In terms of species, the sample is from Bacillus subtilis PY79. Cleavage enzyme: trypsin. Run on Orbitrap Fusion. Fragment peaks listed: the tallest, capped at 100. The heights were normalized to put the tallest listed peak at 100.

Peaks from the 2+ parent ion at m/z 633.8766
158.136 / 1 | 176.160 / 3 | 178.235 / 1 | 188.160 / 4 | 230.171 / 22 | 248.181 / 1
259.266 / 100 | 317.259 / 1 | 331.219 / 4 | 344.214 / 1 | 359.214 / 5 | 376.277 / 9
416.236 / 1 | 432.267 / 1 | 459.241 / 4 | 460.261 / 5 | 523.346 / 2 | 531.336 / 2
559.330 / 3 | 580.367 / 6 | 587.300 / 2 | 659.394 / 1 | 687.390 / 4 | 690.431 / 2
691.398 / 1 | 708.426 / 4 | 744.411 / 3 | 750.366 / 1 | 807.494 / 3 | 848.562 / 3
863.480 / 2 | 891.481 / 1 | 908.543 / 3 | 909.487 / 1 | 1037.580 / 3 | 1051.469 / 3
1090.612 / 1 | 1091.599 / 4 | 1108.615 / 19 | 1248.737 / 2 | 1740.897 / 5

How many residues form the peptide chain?
7 residues in total.

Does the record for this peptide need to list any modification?
Modified: yes (a TMT 6/10/11-plex tag on the N-terminus and a TMT 6/10/11-plex tag on K7).

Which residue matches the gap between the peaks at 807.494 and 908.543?
A gap of 101.049 fits threonine (T), residue mass 101.048.

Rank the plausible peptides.
[TMT6plex]-ETVQGFK[TMT6plex]
ID confidence: 0.99

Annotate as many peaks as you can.
y1: 376.277
y2: 523.346
y3: 580.367
y4: 708.426
y5: 807.494
y6: 908.543
b1: 359.214
b2: 460.261
b3: 559.330
b4: 687.390
b5: 744.411
b6: 891.481
y4-NH3: 691.398
a1: 331.219
a2: 432.267
a3: 531.336
a4: 659.394
a6: 863.480
tag ion: 230.171
Likely interfering peptide: [TMT6plex]-NDQYWDK[TMT6plex]DK[TMT6plex], 3+, precursor 633.68. Ions: b2 459.241, b3 587.300, b4 750.366, y3 848.562, b6 1051.469